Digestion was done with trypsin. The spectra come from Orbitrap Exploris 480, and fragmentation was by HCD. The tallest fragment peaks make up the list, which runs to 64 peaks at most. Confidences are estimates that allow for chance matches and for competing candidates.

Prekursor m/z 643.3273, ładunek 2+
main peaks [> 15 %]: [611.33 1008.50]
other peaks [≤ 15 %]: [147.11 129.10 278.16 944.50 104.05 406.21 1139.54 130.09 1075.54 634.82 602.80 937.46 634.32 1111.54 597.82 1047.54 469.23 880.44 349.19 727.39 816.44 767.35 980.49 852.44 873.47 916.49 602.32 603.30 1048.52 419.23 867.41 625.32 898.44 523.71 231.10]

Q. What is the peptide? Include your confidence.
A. VYRGM[Oxidation]GSIGAMK
Confidence: 0.99

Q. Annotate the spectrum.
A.
y_1 147.11
y_2 278.16
y_3 349.19
y_4 406.21
y_9 867.41
b_7 767.35
b_8 880.44
b_9 937.46
b_9++ 469.23
b_10 1008.50
b_11 1139.54
y_1-H2O 129.10
y_1-NH3 130.09
b_8-CH4SO 816.44
b_9-CH4SO 873.47
b_10-CH4SO 944.50
b_11-CH4SO 1075.54
a_8 852.44
a_11 1111.54
precursor-CH4SO++ 611.33
precursor-H2O++ 634.32
precursor-NH3++ 634.82
Imm-M 104.05

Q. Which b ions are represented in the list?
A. b7, b8, b9, b10 and b11.

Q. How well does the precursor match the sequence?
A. Taking 643.3232 as the calculated m/z, the error equals +6.4 ppm.

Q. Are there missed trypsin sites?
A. 1, on the C-terminal side of R3.

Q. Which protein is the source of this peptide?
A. Inosine-5'-monophosphate dehydrogenase (guaB, A0A8S0VY11), residues 383 to 394.